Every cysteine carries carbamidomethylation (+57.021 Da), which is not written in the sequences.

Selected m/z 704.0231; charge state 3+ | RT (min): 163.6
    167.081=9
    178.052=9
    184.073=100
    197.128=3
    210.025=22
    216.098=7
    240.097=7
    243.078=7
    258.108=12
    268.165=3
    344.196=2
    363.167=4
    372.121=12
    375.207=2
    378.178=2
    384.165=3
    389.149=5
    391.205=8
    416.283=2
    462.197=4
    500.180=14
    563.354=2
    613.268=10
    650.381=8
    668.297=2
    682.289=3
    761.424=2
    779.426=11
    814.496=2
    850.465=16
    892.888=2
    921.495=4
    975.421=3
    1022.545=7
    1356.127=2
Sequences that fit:
1) (pyro)-QMEQISQFLTAAESFGVIK | 99%
PTMs: cyclisation to pyroglutamate on the N-terminus; Calculated monoisotopic mass: 2109.0452 Da; Error: +1.1 ppm; Bonds covered: 12 of 18; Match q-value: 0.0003; Source protein: Transgelin (LOC106612633, A0A1S3SYN1); Residues: 97-115; Residues whose order the peaks leave open: Q1-M2, S6-F8, G16-K19
Peak labels:
- y4, 416.28
- y5, 563.35
- y6, 650.38
- y7, 779.43
- y8, 850.47
- y9, 921.50
- y10, 1022.55
- b2, 243.08
- b3, 372.12
- b4, 500.18
- b5, 613.27
- b8, 975.42
- y7-H2O, 761.42
- b6-H2O, 682.29
- int. SQF, 363.17
- int. MEQ, 389.15

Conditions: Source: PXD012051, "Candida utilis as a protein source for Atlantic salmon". The sample analysed here came from Salmo salar. Plasma diluted to 40 µg protein, in-solution trypsin digestion, ZipTip C18 cleanup; nanoLC on 50 cm Acclaim PepMap C18 coupled to Q Exactive, DDA top-10 HCD, label-free MS1 quantification with MaxQuant. Digest: trypsin. Measured on Q Exactive.